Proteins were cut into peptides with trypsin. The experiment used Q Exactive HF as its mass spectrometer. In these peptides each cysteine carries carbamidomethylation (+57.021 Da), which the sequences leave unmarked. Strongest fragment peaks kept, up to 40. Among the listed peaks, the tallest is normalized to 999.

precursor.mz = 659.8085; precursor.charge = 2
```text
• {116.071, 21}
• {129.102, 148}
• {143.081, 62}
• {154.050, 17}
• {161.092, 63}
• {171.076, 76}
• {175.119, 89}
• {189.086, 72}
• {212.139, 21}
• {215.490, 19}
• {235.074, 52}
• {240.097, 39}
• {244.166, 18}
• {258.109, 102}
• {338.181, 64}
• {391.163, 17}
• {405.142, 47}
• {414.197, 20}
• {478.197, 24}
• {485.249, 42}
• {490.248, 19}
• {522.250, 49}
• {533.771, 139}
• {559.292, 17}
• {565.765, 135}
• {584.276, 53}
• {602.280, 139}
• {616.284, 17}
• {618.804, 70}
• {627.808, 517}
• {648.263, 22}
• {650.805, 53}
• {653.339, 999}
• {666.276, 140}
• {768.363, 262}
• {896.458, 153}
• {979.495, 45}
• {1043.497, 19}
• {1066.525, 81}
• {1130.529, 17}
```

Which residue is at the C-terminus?
That is arginine (R).

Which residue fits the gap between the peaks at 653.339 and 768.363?
Gap of 115.024 observed, consistent with residue mass 115.027 for aspartate (D).

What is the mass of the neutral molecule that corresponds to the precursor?
The calculation (m/z − 1.00728) × 2 returns 1317.602 Da.

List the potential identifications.
STSM[Oxidation]KDPAFYR
Estimated confidence: 99%

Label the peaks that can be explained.
a2 at 161.092; b2-H2O at 171.076; y1 at 175.119; b2 at 189.086; internal-SM[Oxidation] at 235.074; b3-H2O at 258.109; y2 at 338.181; internal-M[Oxidation]KD at 391.163; b4-H2O at 405.142; internal-SM[Oxidation]KD at 478.197; y3 at 485.249; y8-CH4SO²⁺ at 490.248; y8²⁺ at 522.250; y9-CH4SO²⁺ at 533.771; y9²⁺ at 565.765; b6-CH4SO at 602.280; y10²⁺ at 616.284; prec-CH4SO²⁺ at 627.808; b6-H2O at 648.263; prec-H2O²⁺ at 650.805; y5 at 653.339; b6 at 666.276; y6 at 768.363; y7 at 896.458; y8-CH4SO at 979.495; y8 at 1043.497; y9-CH4SO at 1066.525; y9 at 1130.529

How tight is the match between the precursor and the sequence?
The m/z should be 659.8084 in theory, so the error is +0.1 ppm.

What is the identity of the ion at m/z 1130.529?
m/z 1130.529 represents y9, namely the last 9 residues (SMKDPAFYR), charge 1+.